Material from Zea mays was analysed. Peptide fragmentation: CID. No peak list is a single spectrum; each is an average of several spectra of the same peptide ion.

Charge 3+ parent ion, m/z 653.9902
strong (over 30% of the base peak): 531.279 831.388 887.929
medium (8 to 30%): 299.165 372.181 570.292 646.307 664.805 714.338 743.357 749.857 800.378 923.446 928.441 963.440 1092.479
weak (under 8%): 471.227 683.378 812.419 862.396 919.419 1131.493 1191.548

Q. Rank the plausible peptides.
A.
1. NAIYAVHVEYGPDPASTR - 99%

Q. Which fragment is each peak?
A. [(531.279, "y5"), (646.307, "y6"), (743.357, "y7"), (372.181, "y7(2+)"), (800.378, "y8"), (963.440, "y9"), (1092.479, "y10"), (1191.548, "y11"), (664.805, "y12(2+)"), (714.338, "y13(2+)"), (749.857, "y14(2+)"), (831.388, "y15(2+)"), (887.929, "y16(2+)"), (923.446, "y17(2+)"), (299.165, "b3"), (471.227, "int(YAVH)")]

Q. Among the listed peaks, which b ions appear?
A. b3.

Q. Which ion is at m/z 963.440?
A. The peak at m/z 963.440 belongs to y9, i.e. the last 9 residues (YGPDPASTR), charge 1+.

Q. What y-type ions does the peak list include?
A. y5, y6, y7, y8, y9, y10, y11, y12, y13, y14, y15, y16 and y17.